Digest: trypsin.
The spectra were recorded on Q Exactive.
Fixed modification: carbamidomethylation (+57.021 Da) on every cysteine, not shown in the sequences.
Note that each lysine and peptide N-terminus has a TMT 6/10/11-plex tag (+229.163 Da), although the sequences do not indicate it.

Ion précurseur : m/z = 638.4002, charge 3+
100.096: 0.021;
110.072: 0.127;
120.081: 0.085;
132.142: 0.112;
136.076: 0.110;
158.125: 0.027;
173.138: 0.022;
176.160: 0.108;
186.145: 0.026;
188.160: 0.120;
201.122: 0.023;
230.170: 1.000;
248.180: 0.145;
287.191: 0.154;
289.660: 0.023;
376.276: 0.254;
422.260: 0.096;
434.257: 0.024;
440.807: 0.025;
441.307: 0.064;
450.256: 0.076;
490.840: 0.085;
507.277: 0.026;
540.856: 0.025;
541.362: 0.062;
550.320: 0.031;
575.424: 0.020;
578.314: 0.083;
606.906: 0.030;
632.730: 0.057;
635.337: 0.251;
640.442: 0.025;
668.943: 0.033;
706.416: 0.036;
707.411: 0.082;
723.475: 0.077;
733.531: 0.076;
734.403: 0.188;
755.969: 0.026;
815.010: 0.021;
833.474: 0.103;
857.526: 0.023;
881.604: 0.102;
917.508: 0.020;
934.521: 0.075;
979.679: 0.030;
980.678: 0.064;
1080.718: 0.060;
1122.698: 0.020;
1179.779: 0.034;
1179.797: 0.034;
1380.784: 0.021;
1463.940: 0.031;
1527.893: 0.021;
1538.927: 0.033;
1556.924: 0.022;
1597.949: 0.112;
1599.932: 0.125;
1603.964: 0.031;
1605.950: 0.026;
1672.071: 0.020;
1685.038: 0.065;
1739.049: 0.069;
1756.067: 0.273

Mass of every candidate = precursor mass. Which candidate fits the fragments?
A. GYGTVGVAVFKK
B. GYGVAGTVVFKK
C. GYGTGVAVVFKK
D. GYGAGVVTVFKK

Chosen: D (GYGAGVVTVFKK). Matches (b and y ions) = 9 for A, 11 for B, 9 for C and 16 for D.

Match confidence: very strong
Peak assignments: imm F (120.081), imm Y (136.076), cleaved tag (230.170), b1 (287.191), y1 (376.276), a2 (422.260), y3 2+ (440.807), b2 (450.256), b3 (507.277), y5 2+ (540.856), a4 (550.320), b4 (578.314), prec-NH3 3+ (632.730), b5 (635.337), y10-H2O 2+ (723.475), y2 (733.531), b6 (734.403), b7 (833.474), b8 (934.521), y4 (979.679), y5 (1080.718), y6 (1179.779), y10 (1463.940)